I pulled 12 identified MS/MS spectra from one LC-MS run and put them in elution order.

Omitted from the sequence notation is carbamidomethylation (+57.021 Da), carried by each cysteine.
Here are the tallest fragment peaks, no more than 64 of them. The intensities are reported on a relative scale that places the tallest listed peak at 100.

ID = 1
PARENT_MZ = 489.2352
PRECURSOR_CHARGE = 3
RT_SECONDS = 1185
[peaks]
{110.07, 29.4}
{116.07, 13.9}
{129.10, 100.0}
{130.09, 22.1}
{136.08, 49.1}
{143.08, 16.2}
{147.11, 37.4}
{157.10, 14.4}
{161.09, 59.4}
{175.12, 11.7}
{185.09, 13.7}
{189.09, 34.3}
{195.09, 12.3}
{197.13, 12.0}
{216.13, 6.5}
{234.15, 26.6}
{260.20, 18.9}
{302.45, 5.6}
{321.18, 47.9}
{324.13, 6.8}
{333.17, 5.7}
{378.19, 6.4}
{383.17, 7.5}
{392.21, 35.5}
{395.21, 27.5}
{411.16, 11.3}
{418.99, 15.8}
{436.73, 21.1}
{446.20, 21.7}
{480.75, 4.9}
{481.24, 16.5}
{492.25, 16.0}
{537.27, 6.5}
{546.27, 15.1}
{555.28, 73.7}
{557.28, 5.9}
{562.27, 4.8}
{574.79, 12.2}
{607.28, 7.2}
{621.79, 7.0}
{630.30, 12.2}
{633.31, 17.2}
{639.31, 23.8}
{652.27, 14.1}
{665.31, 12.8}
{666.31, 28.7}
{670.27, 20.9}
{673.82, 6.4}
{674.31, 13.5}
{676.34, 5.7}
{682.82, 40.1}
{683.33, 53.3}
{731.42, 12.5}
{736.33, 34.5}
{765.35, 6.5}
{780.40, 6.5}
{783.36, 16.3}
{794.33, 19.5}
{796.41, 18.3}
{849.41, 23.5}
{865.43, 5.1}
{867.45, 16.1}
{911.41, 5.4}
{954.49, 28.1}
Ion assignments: 147.11 -> y1+; 234.15 -> y2+; 321.18 -> y3+; 161.09 -> y3++; 392.21 -> y4+; 555.28 -> y5+; 683.33 -> y6+; 796.41 -> y7+; 867.45 -> y8+; 954.49 -> y9+; 546.27 -> y10++; 574.79 -> y11++; 639.31 -> y12++; 682.82 -> y13++; 189.09 -> b2+; 670.27 -> b7+; 783.36 -> b8+; 911.41 -> b9+; 129.10 -> y1-H2O+; 130.09 -> y1-NH3+; 216.13 -> y2-H2O+; 537.27 -> y5-H2O+; 666.31 -> y6-NH3+; 333.17 -> y6-H2O++; 630.30 -> y12-H2O++; 673.82 -> y13-H2O++; 674.31 -> y13-NH3++; 652.27 -> b7-H2O+; 765.35 -> b8-H2O+; 195.09 -> int GH; 324.13 -> int EGH; 411.16 -> int SEGH; 110.07 -> immonium H; 136.08 -> immonium Y
Suggested sequence: TSEGHSALQYASSK
P(correct): 0.99
Molecular formula: C61H96N18O24; Mass error: -0.5 ppm; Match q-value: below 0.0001

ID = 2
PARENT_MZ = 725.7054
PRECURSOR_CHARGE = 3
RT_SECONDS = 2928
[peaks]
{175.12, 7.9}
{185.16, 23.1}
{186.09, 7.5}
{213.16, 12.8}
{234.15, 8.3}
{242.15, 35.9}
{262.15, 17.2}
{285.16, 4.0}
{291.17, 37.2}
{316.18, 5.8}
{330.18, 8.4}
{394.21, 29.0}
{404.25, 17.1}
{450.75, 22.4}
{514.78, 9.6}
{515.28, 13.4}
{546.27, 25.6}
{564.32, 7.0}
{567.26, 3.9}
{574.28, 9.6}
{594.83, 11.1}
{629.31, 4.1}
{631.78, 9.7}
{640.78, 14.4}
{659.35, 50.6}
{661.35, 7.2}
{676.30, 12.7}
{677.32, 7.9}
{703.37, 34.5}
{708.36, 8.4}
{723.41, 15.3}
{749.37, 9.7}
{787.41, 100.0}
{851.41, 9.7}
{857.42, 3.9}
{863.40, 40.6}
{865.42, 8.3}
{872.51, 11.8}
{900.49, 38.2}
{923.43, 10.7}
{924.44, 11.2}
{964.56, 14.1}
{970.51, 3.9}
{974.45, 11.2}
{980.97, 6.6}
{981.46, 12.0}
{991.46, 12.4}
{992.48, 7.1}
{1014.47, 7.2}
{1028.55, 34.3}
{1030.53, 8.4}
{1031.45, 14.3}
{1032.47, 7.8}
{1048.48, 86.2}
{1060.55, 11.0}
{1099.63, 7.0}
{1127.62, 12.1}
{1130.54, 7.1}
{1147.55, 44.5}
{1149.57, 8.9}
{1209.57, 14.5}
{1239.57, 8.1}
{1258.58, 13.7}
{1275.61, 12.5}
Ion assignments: 234.15 -> y2+; 291.17 -> y3+; 404.25 -> y4+; 703.37 -> y7+; 863.40 -> y8+; 991.46 -> y9+; 1048.48 -> y10+; 1147.55 -> y11+; 574.28 -> y11++; 1275.61 -> y12+; 546.27 -> b4+; 659.35 -> b5+; 330.18 -> b5++; 787.41 -> b6+; 394.21 -> b6++; 900.49 -> b7+; 450.75 -> b7++; 1028.55 -> b8+; 514.78 -> b8++; 1127.62 -> b9+; 564.32 -> b9++; 515.28 -> y5-NH3+; 1031.45 -> y10-NH3+; 1258.58 -> y12-NH3+; 629.31 -> y12-H2O++; 723.41 -> b6-CH4SO+; 964.56 -> b8-CH4SO+; 1099.63 -> a9+; 186.09 -> int GQ; 242.15 -> int IQ; 285.16 -> int QVG
Suggested sequence: M(+15.99)REIIQIQVGQCGNQIGSK
P(correct): 0.99
Molecular formula: C89H155N29O30S2; Mass error: +0.4 ppm; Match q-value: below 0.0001

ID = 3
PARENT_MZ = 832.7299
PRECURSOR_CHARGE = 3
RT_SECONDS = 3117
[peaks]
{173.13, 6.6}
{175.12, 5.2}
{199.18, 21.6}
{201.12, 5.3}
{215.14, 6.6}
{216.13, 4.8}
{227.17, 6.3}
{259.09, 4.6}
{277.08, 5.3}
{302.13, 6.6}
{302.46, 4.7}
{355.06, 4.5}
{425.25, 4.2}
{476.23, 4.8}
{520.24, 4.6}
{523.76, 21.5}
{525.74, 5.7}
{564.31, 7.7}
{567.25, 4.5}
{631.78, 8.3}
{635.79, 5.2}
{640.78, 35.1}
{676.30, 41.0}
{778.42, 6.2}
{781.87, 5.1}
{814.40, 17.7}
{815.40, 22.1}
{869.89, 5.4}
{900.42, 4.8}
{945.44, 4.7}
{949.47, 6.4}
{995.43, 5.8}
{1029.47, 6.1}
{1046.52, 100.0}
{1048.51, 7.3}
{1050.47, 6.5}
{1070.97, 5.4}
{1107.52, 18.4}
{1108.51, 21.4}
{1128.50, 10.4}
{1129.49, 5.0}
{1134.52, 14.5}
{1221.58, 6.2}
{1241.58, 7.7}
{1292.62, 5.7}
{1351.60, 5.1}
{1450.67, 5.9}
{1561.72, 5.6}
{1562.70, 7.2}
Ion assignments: 564.31 -> y5+; 949.47 -> y9+; 1046.52 -> y10+; 523.76 -> y10++; 1050.47 -> b9+; 525.74 -> b9++; 640.78 -> b11++; 1351.60 -> b12+; 676.30 -> b12++; 1450.67 -> b13+; 995.43 -> b19++; 567.25 -> b10-H2O++; 631.78 -> b11-H2O++; 215.14 -> int LT; 277.08 -> int EM(+15.99); 302.13 -> int TEA
Suggested sequence: SVEM(+15.99)HHEALTEAVPGDNVGFNVK
P(correct): 0.90
Molecular formula: C107H166N30O37S; Mass error: -2.9 ppm; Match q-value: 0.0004

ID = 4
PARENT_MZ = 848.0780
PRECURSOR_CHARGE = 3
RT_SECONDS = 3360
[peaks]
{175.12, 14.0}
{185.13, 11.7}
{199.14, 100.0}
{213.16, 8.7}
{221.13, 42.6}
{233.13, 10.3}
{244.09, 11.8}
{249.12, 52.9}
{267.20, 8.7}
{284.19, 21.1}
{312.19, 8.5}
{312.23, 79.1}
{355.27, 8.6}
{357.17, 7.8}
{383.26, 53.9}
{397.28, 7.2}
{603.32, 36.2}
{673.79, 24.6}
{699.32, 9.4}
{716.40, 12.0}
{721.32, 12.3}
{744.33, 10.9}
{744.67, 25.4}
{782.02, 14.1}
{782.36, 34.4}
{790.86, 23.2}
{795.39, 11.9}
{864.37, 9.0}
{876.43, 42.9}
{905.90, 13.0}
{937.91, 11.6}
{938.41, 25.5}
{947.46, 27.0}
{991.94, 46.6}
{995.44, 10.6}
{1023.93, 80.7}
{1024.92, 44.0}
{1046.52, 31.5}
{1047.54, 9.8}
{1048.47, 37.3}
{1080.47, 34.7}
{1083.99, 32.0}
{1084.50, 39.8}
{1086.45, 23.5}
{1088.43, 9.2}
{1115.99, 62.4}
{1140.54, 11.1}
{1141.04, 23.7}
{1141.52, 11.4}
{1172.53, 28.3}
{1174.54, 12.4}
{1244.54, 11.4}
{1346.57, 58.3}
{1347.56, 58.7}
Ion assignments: 175.12 -> y1+; 603.32 -> y6+; 716.40 -> y7+; 876.43 -> y8+; 947.46 -> y9+; 1084.50 -> y10+; 1244.54 -> y11+; 790.86 -> y14++; 864.37 -> y15++; 937.91 -> y16++; 1023.93 -> y18++; 1080.47 -> y19++; 1115.99 -> y20++; 744.33 -> y20+++; 1172.53 -> y21++; 782.02 -> y21+++; 199.14 -> b2+; 312.23 -> b3+; 383.26 -> b4+; 782.36 -> y14-NH3++; 991.94 -> y18-CH4SO++; 1048.47 -> y19-CH4SO++; 1083.99 -> y20-CH4SO++; 1140.54 -> y21-CH4SO++; 721.32 -> b13-NH3++; 355.27 -> a4+; 185.13 -> int IA; 213.16 -> int VI; 284.19 -> int VIA; 397.28 -> int VIAL; 744.67 -> y20+++ 13C; 938.41 -> y16++ 13C; 1141.04 -> y21-CH4SO++ 13C
Suggested sequence: VVIALGDFM(+15.99)HAQCHACIGGTNVR
P(correct): 0.99
Molecular formula: C107H172N34O32S3; Mass error: +3.2 ppm; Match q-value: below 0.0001

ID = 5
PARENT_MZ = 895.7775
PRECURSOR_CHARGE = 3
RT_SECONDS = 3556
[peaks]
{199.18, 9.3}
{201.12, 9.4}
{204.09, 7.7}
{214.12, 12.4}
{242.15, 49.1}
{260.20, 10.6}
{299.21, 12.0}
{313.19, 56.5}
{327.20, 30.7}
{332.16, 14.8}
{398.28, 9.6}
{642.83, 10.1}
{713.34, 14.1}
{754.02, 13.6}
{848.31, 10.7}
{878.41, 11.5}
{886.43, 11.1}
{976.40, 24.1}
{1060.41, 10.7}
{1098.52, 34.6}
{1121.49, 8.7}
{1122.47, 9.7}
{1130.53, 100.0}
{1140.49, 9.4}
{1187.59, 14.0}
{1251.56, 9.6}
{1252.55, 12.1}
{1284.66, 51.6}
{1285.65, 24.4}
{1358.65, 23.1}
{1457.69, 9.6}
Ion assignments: 260.20 -> y2+; 1187.59 -> y10+; 1284.66 -> y11+; 642.83 -> y11++; 1130.53 -> y20++; 242.15 -> b3+; 313.19 -> b4+; 1098.52 -> y20-CH4SO++; 214.12 -> int AAA; 327.20 -> int AAAL
Suggested sequence: VAAALPGM(+15.99)DSTENKPPEDMQEVVLK
P(correct): 0.90
Molecular formula: C114H189N29O41S2; Mass error: +2.6 ppm; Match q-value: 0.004

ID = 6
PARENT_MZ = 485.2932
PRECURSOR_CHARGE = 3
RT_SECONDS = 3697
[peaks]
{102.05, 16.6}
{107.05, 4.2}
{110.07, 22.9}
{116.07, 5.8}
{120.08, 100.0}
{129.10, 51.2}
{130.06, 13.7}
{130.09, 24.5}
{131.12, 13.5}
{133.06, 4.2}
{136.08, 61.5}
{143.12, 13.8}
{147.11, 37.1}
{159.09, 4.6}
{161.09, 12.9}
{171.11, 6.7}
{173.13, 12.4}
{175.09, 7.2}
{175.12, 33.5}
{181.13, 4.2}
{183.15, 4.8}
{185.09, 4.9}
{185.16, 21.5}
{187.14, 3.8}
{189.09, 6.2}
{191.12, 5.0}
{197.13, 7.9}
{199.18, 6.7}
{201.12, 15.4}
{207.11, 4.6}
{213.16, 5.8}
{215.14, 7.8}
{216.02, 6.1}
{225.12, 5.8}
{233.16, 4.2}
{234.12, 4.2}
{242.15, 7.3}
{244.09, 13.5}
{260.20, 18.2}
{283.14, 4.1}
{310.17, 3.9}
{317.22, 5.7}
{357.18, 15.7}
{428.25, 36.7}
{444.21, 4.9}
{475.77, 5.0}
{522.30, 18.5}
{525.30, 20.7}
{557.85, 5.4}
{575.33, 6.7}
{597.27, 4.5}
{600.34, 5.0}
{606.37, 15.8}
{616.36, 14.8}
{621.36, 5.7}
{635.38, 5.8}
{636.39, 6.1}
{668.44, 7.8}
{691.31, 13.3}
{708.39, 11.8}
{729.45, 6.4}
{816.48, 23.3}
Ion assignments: 147.11 -> y1+; 260.20 -> y2+; 187.14 -> y3++; 616.36 -> y5+; 729.45 -> y6+; 816.48 -> y7+; 428.25 -> b4+; 525.30 -> b5+; 129.10 -> y1-H2O+; 130.09 -> y1-NH3+; 621.36 -> b6-NH3+; 708.39 -> b7-NH3+; 357.18 -> int INE; 444.21 -> int SINE; 102.05 -> immonium E
Suggested sequence: KVAEPLSINELIK
P(correct): 0.99
Molecular formula: C66H116N16O20; Mass error: +1.8 ppm; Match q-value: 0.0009

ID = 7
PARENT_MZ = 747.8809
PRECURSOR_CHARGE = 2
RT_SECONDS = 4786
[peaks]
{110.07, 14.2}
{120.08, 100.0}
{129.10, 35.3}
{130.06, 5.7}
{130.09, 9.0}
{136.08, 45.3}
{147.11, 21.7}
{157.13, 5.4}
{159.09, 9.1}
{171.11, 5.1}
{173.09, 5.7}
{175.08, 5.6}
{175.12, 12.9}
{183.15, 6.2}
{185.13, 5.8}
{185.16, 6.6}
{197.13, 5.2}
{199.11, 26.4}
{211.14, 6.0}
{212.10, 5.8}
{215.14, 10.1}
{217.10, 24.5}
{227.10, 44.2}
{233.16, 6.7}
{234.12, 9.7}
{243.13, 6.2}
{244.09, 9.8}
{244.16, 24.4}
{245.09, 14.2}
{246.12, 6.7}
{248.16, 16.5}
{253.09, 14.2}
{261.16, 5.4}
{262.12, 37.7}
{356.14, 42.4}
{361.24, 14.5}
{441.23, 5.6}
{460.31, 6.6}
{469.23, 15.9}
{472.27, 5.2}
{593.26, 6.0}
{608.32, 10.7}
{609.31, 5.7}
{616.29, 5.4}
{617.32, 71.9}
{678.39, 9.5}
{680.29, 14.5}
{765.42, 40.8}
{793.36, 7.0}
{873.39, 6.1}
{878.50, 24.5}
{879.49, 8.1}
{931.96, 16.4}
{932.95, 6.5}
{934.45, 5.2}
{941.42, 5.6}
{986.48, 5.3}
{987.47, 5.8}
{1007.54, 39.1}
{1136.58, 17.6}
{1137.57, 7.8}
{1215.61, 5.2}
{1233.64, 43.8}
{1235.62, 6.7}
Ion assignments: 147.11 -> y1+; 248.16 -> y2+; 361.24 -> y3+; 460.31 -> y4+; 678.39 -> y6+; 765.42 -> y7+; 878.50 -> y8+; 1007.54 -> y9+; 1136.58 -> y10+; 1233.64 -> y11+; 617.32 -> y11++; 262.12 -> b2+; 129.10 -> y1-H2O+; 130.09 -> y1-NH3+; 608.32 -> y11-H2O++; 245.09 -> b2-NH3+; 234.12 -> a2+; 197.13 -> int LT-H2O; 199.11 -> int PE-CO; 212.10 -> int NP; 215.14 -> int LT; 227.10 -> int PE; 243.13 -> int EI; 356.14 -> int PEE; 469.23 -> int PEEI; 120.08 -> immonium F
Suggested sequence: FNPEEISSMVLTK
P(correct): 0.99
Molecular formula: C66H107N15O22S; Mass error: +2.5 ppm; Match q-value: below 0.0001

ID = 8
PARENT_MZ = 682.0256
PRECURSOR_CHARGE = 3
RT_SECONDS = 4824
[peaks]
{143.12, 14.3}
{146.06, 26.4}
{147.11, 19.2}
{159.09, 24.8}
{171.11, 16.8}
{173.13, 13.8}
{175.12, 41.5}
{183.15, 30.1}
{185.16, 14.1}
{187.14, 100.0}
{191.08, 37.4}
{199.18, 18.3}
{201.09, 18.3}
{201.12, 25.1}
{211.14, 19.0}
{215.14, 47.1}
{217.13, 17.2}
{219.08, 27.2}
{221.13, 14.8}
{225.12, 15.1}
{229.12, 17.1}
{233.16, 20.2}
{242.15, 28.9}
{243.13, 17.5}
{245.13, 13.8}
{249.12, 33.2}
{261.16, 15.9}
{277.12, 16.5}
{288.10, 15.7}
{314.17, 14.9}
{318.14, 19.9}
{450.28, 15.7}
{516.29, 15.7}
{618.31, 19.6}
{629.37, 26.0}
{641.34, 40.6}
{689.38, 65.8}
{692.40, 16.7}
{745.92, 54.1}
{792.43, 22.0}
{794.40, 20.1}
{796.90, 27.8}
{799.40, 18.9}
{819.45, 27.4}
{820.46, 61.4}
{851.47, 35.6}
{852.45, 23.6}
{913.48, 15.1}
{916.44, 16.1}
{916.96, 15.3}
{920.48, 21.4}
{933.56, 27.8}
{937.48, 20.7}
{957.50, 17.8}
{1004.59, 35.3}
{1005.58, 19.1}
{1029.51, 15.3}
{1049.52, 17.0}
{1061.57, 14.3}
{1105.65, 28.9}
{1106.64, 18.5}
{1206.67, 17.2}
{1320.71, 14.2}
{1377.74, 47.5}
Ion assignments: 175.12 -> y1+; 450.28 -> y3+; 692.40 -> y5+; 820.46 -> y6+; 933.56 -> y7+; 1004.59 -> y8+; 1105.65 -> y9+; 1206.67 -> y10+; 1320.71 -> y11+; 1377.74 -> y12+; 689.38 -> y12++; 745.92 -> y13++; 819.45 -> y14++; 913.48 -> y16++; 219.08 -> b2+; 217.13 -> y3-NH3++; 288.10 -> b3-H2O+; 191.08 -> a2+
Suggested sequence: MSSTFIGNTTAIQELFKR
P(correct): 0.99
Molecular formula: C90H146N24O28S; Mass error: +4.4 ppm; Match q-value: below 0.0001

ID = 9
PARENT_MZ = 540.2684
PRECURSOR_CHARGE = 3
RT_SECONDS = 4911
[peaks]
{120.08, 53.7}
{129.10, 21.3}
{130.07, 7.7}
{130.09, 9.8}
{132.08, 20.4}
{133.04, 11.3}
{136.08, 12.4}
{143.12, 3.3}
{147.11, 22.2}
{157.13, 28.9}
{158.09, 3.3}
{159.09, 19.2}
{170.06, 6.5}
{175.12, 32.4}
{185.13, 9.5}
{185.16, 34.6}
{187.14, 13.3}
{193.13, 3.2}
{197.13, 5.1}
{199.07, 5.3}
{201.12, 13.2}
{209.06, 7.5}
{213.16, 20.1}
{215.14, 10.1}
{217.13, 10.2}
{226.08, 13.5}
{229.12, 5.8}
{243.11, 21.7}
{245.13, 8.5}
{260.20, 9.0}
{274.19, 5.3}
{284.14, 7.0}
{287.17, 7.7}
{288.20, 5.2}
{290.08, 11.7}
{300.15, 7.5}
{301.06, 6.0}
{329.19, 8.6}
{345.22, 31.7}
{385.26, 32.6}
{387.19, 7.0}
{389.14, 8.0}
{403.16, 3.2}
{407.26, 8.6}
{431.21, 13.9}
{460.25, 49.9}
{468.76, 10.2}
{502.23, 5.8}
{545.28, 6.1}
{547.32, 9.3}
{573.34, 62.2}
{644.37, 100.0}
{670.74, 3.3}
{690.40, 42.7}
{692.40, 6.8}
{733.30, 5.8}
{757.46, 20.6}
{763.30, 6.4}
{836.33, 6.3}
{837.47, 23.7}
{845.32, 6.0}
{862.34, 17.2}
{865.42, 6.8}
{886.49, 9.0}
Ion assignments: 175.12 -> y1+; 274.19 -> y2+; 345.22 -> y3+; 460.25 -> y4+; 573.34 -> y5+; 287.17 -> y5++; 644.37 -> y6+; 757.46 -> y7+; 886.49 -> y8+; 389.14 -> b3+; 502.23 -> b4+; 733.30 -> b6+; 862.34 -> b7+; 158.09 -> y1-NH3+; 300.15 -> int DLA; 387.19 -> int SDLA; 403.16 -> int CEI; 133.04 -> immonium C(cam); 159.09 -> immonium W
Suggested sequence: WSDLACEIALDAVR
P(correct): 0.99
Molecular formula: C70H111N19O23S; Mass error: +0.8 ppm; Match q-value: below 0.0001

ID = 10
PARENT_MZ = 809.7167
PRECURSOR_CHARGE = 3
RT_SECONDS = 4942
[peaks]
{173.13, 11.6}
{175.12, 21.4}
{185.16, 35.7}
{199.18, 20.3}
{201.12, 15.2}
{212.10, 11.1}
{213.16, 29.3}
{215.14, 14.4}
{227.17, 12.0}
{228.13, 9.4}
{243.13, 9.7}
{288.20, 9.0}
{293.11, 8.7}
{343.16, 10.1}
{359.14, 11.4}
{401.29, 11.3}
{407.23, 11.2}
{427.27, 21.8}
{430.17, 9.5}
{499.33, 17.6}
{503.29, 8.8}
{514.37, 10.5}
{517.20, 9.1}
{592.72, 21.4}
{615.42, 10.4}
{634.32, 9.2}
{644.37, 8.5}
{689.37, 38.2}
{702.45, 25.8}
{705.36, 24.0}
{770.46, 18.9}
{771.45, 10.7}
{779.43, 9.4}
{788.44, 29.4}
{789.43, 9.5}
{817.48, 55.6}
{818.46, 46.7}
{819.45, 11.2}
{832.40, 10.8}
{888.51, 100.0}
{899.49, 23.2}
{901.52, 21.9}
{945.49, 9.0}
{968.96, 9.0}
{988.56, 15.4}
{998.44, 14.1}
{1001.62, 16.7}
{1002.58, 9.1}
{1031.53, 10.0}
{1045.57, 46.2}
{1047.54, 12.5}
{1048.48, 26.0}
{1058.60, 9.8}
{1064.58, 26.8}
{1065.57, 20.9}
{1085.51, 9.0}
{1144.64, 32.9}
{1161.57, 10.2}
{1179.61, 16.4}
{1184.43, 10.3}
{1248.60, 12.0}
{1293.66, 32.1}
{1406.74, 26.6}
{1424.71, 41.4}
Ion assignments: 634.32 -> y5+; 705.36 -> y6+; 1045.57 -> y10+; 1144.64 -> y11+; 1184.43 -> b11+
Suggested sequence: TSCGDFSPM(+15.99)NAVVGGIIAQEVMK
P(correct): 0.90
Molecular formula: C102H167N27O35S3; Mass error: +0.1 ppm; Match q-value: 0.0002

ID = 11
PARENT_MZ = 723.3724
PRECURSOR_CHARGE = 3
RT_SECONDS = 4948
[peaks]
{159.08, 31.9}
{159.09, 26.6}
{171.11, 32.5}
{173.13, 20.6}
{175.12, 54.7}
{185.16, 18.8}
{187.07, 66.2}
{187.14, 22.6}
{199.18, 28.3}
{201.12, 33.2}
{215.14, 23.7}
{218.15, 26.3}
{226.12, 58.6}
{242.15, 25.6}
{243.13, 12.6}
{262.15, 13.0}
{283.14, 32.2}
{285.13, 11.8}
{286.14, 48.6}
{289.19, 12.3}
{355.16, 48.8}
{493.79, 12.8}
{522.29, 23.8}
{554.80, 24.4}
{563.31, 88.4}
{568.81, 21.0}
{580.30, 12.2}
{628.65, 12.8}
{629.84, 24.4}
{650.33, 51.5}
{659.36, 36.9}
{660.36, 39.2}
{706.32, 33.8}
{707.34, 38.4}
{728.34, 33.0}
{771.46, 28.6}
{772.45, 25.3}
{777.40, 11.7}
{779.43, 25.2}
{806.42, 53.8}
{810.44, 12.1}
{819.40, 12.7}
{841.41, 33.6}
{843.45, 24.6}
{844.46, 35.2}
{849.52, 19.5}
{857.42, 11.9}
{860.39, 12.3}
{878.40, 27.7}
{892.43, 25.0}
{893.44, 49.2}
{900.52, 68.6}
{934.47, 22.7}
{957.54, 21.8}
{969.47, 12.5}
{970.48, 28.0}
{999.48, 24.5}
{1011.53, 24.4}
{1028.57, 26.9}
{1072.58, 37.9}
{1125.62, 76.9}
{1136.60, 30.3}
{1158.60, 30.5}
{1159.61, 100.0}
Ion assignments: 218.15 -> y2+; 289.19 -> y3+; 771.46 -> y7+; 900.52 -> y8+; 1028.57 -> y9+; 1125.62 -> y10+; 563.31 -> y10++; 201.12 -> y2-NH3+; 1011.53 -> y9-NH3+; 554.80 -> y10-NH3++; 706.32 -> b6-H2O+; 878.40 -> b8-H2O+; 355.16 -> int PQE
Suggested sequence: QTLM(+15.99)FSATFPQEIQQLAAK
P(correct): 0.90
Molecular formula: C97H154N24O30S; Mass error: -1.4 ppm; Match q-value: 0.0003

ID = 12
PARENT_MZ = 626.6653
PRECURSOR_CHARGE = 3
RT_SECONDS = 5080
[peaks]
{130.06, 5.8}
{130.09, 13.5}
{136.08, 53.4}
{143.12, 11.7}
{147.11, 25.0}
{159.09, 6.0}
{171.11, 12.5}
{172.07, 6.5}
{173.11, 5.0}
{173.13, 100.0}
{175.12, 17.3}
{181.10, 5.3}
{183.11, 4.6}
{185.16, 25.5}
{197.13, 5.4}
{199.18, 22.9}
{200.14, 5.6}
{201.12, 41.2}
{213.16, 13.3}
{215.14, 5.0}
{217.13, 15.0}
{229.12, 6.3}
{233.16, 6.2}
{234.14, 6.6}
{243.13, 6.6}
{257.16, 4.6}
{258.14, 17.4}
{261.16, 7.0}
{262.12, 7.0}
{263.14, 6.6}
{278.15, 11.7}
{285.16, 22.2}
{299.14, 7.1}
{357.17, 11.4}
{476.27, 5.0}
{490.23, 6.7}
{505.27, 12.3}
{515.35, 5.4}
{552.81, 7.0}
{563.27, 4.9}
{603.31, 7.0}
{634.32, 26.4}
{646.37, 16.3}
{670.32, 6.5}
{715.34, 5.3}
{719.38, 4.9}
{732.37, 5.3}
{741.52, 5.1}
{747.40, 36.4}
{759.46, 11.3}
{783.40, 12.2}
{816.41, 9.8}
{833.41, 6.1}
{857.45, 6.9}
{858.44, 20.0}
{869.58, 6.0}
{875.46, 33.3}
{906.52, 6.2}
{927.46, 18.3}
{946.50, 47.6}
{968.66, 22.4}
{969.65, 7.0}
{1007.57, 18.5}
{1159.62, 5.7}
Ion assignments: 147.11 -> y1+; 278.15 -> y2+; 505.27 -> y4+; 634.32 -> y5+; 747.40 -> y6+; 875.46 -> y7+; 946.50 -> y8+; 1159.62 -> y10+; 201.12 -> b2+; 258.14 -> b3+; 719.38 -> b7+; 833.41 -> b8+; 130.09 -> y1-NH3+; 857.45 -> y7-H2O+; 858.44 -> y7-NH3+; 183.11 -> b2-H2O+; 173.13 -> a2+; 143.12 -> int IG-CO; 171.11 -> int IG; 215.14 -> int IE-CO; 243.13 -> int IE; 262.12 -> int NF; 285.16 -> int NVA; 357.17 -> int IEN
Suggested sequence: SIGLSNFNVAQIENIMK
P(correct): 0.99
Molecular formula: C82H136N22O26S; Mass error: +1.3 ppm; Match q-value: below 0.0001

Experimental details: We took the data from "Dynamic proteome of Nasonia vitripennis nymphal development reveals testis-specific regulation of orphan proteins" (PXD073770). Sample origin: Nasonia vitripennis. enzyme=trypsin. Spectrometer: Q Exactive HF.